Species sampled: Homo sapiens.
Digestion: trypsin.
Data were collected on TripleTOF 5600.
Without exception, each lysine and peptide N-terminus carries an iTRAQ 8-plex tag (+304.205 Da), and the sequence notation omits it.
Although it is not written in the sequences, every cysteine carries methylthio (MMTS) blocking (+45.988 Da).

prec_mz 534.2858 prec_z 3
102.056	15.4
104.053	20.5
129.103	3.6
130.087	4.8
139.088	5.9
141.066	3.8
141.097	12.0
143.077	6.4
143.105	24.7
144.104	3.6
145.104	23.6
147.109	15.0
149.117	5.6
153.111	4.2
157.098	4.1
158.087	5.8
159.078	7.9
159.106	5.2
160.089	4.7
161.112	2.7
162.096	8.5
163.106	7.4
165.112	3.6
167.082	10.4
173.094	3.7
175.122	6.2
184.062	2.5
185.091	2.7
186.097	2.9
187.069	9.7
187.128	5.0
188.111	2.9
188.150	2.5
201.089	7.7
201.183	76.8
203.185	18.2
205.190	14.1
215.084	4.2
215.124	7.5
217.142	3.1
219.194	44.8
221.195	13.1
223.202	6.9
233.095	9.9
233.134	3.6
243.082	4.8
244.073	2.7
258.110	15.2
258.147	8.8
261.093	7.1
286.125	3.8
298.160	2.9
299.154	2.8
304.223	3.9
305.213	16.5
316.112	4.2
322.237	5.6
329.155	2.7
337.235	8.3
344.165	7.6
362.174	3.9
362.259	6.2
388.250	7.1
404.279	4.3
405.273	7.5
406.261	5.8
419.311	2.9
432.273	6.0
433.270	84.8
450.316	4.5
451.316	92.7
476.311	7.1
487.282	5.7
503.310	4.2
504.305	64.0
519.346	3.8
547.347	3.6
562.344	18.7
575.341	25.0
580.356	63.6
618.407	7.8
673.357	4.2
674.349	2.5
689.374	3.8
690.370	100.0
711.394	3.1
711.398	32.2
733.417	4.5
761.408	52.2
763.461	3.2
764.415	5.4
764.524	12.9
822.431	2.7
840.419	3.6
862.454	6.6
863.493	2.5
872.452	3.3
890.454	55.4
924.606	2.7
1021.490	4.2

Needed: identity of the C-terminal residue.
K, lysine.

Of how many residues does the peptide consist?
It has 9 residues.

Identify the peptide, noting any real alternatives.
QAADAEMEK (almost certain)

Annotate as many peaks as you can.
Imm-E (102.056) | Imm-M (104.053) | internal-AD (187.069) | whole tag (305.213) | internal-DAE (316.112) | a1+ (405.273) | b1+ (433.270) | y1+ (451.316) | a2+ (476.311) | b2-NH3+ (487.282) | b2+ (504.305) | a3+ (547.347) | y2-H2O+ (562.344) | b3+ (575.341) | y2+ (580.356) | b4+ (690.370) | y3+ (711.398) | a5+ (733.417) | b5+ (761.408) | y4-H2O+ (822.431) | a6+ (862.454) | b6+ (890.454) | b7+ (1021.490)

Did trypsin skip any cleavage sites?
Missed sites: 0.

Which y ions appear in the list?
y1, y2 and y3.

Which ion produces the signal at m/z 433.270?
m/z 433.270: b1+, the first residue (Q), charge 1+.

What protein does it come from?
Plectin (PLEC, Q15149), residues 2298 to 2306.